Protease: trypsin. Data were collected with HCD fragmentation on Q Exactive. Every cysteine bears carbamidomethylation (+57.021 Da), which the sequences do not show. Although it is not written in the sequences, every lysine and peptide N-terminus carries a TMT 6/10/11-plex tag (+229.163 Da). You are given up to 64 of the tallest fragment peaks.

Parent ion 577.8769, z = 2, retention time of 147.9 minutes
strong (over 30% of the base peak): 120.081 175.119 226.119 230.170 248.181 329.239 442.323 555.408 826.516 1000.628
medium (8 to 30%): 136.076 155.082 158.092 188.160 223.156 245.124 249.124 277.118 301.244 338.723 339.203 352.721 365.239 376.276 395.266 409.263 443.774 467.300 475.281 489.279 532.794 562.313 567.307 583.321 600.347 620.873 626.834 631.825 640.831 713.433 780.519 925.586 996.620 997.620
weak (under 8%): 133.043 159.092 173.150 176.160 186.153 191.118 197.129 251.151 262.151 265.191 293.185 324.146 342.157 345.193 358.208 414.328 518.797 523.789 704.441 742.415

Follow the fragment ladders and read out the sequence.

The precursor is at m/z 577.8769, its charge is 2+, and its neutral mass is 1153.739 Da.

The y ladder begins at 19.018 (water plus a proton) and is read from the C-terminus:
y1 175.119: +156.101 = R
y2 262.151: +87.032 = S
y? 600.347: +338.196 = an unassigned stretch
y? 713.433: +113.086 = L/I
y? 826.516: +113.083 = L/I
Going from the last y ion to the whole peptide (MH+): 328.23 = V with the terminal +229.16

b series, read from the N-terminus, beginning at a proton (1.007):
b1 329.239: +328.232 = V with the terminal +229.16
b2 442.323: +113.084 = L/I
b3 555.408: +113.085 = L/I
b5 780.519: +225.111 = a gap that fits P + Q (order open)
Last b -> MH+ - H2O (whole peptide): 356.22 = an unassigned stretch

Between the cleavages of b 780.519 and y 262.151, by the precursor mass: 113.08 = L/I

Partial sequence: VLL[225.111 Da]LSR. Read L as L or I.

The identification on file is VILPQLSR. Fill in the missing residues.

225.111: PQ, 225.111 by calculation
Its calculated mass is 1153.739 Da, and the precursor gives 1153.739.

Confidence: near certain, 99%
Ions assigned: y1-NH3 = 158.092, y1 = 175.119, cleaved tag = 230.170, y2-NH3 = 245.124, y2 = 262.151, a1 = 301.244, b1 = 329.239, LPQ internal = 339.203, y3-NH3 = 358.208, a2 = 414.328, b2 = 442.323, b3 = 555.408, y5-NH3 = 583.321, y5 = 600.347, y6 = 713.433, b5 = 780.519, y7 = 826.516